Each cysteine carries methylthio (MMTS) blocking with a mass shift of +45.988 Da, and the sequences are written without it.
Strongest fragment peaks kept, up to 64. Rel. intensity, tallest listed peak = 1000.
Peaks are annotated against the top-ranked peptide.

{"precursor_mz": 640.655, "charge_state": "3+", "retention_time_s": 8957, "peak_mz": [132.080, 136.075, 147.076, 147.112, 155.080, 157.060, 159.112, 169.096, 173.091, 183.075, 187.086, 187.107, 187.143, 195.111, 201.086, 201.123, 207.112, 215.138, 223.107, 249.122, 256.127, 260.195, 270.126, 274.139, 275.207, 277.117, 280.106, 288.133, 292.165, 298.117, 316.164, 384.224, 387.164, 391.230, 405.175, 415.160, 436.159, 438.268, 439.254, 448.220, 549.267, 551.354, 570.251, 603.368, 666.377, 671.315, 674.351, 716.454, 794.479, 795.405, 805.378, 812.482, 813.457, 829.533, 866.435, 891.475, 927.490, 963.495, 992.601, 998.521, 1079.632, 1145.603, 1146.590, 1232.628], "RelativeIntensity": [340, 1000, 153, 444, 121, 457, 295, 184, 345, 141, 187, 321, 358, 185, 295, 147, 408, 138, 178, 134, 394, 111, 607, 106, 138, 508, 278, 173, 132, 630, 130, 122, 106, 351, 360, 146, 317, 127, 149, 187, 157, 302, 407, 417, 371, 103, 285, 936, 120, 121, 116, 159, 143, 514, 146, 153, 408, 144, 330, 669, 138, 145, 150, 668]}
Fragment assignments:
136.075 imm Y
998.521 y8
1232.628 y10
298.117 b2-H2O
147.112 y1
927.490 y7
256.127 internal SSV-H2O
666.377 y5
551.354 y4
288.133 a2
1145.603 y9
813.457 y6
275.207 y2
438.268 y3
274.139 internal SSV
Likeliest peptide: EWSSVVSFANFDIYKK, probability 99%
Modifications: none
Backbone bonds with an ion: 10 of 15
Source protein: Prephenate dehydrogenase [NADP(+)] (TYR1, P20049)
Residues: 395-410
Taxon: Saccharomyces cerevisiae

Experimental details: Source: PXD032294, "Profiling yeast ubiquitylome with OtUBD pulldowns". The sample was sourced from Saccharomyces cerevisiae. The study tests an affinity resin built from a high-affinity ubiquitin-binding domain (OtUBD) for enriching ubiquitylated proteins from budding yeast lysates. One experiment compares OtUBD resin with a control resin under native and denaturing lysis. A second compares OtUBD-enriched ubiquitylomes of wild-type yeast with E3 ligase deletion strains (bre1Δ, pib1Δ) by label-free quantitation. Sample conditions: material: whole cell lysate, affinity pulldown eluate; medium: YPD; time: mid-exponential phase. Protein cleavage by trypsin. Tandem mass spectra were obtained on Q Exactive.